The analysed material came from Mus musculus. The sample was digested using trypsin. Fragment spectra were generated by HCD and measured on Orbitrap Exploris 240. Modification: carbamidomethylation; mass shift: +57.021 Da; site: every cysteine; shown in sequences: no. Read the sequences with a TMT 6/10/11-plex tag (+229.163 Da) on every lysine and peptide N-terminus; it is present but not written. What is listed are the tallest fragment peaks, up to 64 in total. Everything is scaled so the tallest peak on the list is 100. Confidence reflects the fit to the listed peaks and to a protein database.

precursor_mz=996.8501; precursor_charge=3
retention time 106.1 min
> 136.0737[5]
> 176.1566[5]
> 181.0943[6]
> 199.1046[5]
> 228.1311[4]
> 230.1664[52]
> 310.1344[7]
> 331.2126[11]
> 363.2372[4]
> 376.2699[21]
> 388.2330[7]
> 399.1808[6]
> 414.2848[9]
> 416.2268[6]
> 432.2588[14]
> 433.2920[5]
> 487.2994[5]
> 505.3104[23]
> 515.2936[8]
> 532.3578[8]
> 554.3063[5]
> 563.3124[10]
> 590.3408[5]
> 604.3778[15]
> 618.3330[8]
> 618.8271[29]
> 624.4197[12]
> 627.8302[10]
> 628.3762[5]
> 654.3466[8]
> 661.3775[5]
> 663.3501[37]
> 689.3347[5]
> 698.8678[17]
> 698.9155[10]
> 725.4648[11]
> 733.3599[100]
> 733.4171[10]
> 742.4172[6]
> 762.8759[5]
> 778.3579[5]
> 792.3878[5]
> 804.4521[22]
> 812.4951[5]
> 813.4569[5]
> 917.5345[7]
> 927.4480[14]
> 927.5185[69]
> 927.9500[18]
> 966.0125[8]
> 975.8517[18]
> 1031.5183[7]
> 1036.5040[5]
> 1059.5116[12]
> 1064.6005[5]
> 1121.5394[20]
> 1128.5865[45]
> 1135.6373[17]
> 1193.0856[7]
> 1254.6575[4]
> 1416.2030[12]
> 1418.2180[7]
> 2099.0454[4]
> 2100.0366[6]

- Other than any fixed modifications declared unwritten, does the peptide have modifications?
  No modification to report.

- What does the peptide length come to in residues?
  Residues: 22.

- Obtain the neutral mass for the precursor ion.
  The value is 2987.528 Da, the product of (m/z − 1.00728) and 3.

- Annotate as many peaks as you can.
  181.0943,int. PT-H2O
199.1046,int. PT
230.1664,intact tag
331.2126,b1
376.2699,y1
432.2588,b2
487.2994,y2-H2O
505.3104,y2
590.3408,a3
604.3778,y3
618.3330,b3
733.3599,b4
733.4171,y4
762.8759,b11²⁺
804.4521,y5
917.5345,y6
927.4480,b14²⁺
927.9500,b14²⁺ isotope
1031.5183,a7
1036.5040,b16²⁺
1059.5116,b7
1064.6005,y7
1128.5865,y18²⁺
1135.6373,y8
1193.0856,b19²⁺

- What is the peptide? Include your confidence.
  * TTWDPTQPPRDLTDAFLAEVEK (0.99)